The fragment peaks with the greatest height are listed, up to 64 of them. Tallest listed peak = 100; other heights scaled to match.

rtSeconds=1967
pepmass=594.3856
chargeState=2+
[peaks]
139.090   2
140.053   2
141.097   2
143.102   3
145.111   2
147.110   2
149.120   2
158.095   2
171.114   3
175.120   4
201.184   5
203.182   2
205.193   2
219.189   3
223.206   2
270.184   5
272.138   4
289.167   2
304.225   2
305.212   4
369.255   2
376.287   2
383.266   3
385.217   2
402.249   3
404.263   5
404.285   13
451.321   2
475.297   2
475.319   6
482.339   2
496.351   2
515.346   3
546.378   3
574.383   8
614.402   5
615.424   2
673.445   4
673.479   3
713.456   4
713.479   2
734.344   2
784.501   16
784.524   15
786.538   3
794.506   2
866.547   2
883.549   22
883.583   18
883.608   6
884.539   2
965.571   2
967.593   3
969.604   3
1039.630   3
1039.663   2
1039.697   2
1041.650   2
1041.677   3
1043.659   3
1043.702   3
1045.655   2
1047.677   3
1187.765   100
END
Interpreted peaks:
175.120	y1
289.167	y2
402.249	y3
614.402	y5
713.456	y6
784.501	y7
404.285	b1
475.319	b2
574.383	b3
673.445	b4
786.538	b5
158.095	y1-NH3
272.138	y2-NH3
385.217	y3-NH3
376.287	a1
383.266	internal-AVVL
305.212	intact tag
Putative IDs:
1. (itraq8)-VAVVLLNR: confident, 99%
Monoisotopic mass: 1186.7704 Da
Intensity explained: 25%
Bonds covered: 7 of 7

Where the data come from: Sample: Arachis hypogaea. Proteins were cut into peptides with trypsin. Acquisition instrument: TripleTOF 5600.